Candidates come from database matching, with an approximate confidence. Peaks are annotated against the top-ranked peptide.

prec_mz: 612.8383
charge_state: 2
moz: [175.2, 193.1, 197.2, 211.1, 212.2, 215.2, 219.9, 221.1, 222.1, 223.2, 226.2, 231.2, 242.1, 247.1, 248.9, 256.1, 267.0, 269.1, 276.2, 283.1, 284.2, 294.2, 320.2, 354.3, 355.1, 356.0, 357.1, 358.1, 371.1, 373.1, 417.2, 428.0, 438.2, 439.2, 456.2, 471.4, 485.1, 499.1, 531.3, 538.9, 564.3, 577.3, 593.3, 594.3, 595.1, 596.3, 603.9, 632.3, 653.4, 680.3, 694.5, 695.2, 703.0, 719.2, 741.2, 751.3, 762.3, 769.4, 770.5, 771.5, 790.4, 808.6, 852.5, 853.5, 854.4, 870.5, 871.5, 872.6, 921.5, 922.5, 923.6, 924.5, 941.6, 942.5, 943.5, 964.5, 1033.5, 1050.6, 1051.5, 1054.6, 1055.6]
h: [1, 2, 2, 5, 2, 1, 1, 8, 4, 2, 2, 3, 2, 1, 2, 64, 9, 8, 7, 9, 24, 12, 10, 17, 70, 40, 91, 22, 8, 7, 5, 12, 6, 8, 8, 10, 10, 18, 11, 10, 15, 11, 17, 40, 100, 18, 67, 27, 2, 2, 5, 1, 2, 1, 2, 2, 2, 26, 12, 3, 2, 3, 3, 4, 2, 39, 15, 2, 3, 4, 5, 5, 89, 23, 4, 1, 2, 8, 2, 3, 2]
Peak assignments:
ion	m/z
y8	941.6
b3	355.1
precursor-H2O++	603.9
a2	256.1
y7	870.5
y5	632.3
y6	769.4
b2	284.2
y8 isotope	942.5
b5	593.3
y7 isotope	871.5
y6 isotope	770.5
y4	531.3
y8++	471.4
b9	1050.6
b4	456.2
b4-H2O	438.2
b6	694.5
y8-H2O	923.6
y3	417.2
y7-NH3	853.5
y9	1054.6
y7-H2O	852.5
b8	921.5
b7	808.6
y7-NH3 isotope	854.4
b9 isotope	1051.5
b9-NH3	1033.5
b7-H2O	790.4
y6-H2O	751.3
y9 isotope	1055.6
y1	175.2
Interpretation: [+57.0215]-LIATHTNLER
Probability correct: 0.85
Lower-ranked matches: n/a
Modified residues: carbamidomethylation on the N-terminus
Theoretical neutral mass: 1223.6622 Da
Precursor error: -0.2 ppm
Matched intensity: 50%
Source protein: Transcription regulatory protein SNF2 (SNF2, P22082)
Organism: Saccharomyces cerevisiae

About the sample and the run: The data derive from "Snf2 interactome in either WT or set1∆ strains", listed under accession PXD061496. The origin of the sample is Saccharomyces cerevisiae. Conditions of this sample: material: Snf2-GFP affinity purification; extract: GFP nanobody pull-down, in-gel trypsin digest. Digestion was done with trypsin. Spectra were acquired on Orbitrap Fusion. Expect fragment mass errors of up to 0.5 m/z.